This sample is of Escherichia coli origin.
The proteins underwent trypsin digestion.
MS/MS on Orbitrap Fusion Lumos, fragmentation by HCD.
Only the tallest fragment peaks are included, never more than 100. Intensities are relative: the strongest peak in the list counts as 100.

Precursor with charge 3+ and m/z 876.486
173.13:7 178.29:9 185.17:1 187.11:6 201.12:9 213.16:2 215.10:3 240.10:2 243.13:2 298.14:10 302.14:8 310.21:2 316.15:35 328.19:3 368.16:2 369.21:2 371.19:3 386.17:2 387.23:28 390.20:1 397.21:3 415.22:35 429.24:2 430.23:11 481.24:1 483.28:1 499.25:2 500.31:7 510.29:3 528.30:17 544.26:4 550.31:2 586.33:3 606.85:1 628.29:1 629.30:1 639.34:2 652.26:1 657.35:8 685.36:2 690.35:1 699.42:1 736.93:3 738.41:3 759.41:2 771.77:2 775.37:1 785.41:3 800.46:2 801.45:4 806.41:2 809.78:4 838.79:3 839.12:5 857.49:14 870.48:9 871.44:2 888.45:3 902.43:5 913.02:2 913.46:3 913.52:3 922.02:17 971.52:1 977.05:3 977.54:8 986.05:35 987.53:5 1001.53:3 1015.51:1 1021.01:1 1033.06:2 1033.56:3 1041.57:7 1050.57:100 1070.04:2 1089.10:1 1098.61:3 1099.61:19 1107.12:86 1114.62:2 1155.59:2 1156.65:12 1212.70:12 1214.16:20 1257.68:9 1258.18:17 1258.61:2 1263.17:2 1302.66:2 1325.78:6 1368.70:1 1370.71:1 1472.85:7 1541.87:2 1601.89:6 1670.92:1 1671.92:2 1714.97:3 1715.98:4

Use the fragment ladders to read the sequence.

The precursor at m/z 876.486 with charge 3+ has a neutral mass of 2626.436 Da.

y series, read from the C-terminus, beginning at water plus a proton (19.018):
y? 430.23: +411.21 = an open gap
y? 586.33: +156.10 = R
y? 699.42: +113.09 = L/I
y? 800.46: +101.04 = T
y? 857.49: +57.03 = G
y? 1099.61: +242.12 = maybe E + L/I, or K + N, or N + Q; order not shown
y? 1212.70: +113.09 = L/I
y? 1325.78: +113.08 = L/I
y? 1472.85: +147.07 = F
y? 1601.89: +129.04 = E
y? 1714.97: +113.08 = L/I
Step from the final y ion to the whole peptide (MH+): 912.47 = an open gap

Reading the b ions from the N-terminus, with a proton (1.007) as the start:
b2 201.12: +200.11 = maybe L/I + S, or T + V; order not shown
b3 316.15: +115.03 = D
b4 415.22: +99.07 = V
b5 528.30: +113.08 = L/I
b6 657.35: +129.05 = E
b7 785.41: +128.06 = Q
b8 913.46: +128.05 = Q
b10 1155.59: +242.13 = maybe E + L/I, or K + N; order not shown
b11 1302.66: +147.07 = F

Putting the steps together: <gap 200.11>DVLEQQLEFLL<gap 242.12>GTLR<gap 411.21>. This is not a full sequence. L stands for leucine or isoleucine, which have the same mass.

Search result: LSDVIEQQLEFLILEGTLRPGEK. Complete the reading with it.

The gap of 200.11 is LS, calculated 200.116.
The gap of 242.12 is LE, calculated 242.127.
The gap of 411.21 is PGEK, calculated 411.212.
Calculated mass 2626.422 Da; observed 2626.436 Da.

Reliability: near certain
Explained peaks: 430.23: y4, 586.33: y5, 699.42: y6, 800.46: y7, 857.49: y8, 1099.61: y10, 550.31: y10^2, 1212.70: y11, 606.85: y11^2, 1325.78: y12, 1472.85: y13, 736.93: y13^2, 1601.89: y14, 801.45: y14^2, 1714.97: y15, 922.02: y16^2, 986.05: y17^2, 1050.57: y18^2, 1107.12: y19^2, 1156.65: y20^2, 1214.16: y21^2, 809.78: y21^3, 1257.68: y22^2, 838.79: y22^3, 201.12: b2, 316.15: b3, 415.22: b4, 528.30: b5, 657.35: b6, 785.41: b7, 913.46: b8, 1155.59: b10, 1302.66: b11, 913.02: y16-H2O^2, 913.52: y16-NH3^2, 977.05: y17-H2O^2, 977.54: y17-NH3^2, 1041.57: y18-H2O^2, 1098.61: y19-NH3^2, 298.14: b3-H2O, 397.21: b4-H2O, 510.29: b5-H2O, 639.34: b6-H2O, 173.13: a2, 387.23: a4, 500.31: a5, 870.48: precursor-H2O^3, 185.17: internal VI-CO, 187.11: internal DV-CO, 213.16: internal VI, 215.10: internal DV, 243.13: internal IE, 302.14: internal SDV, 328.19: internal DVI, 368.16: internal EQQ-H2O, 371.19: internal IEQ, 386.17: internal EQQ, 390.20: internal LEF, 499.25: internal IEQQ, 839.12: y22^3 iso1, 1258.18: y22^2 iso1, 1715.98: y15 iso1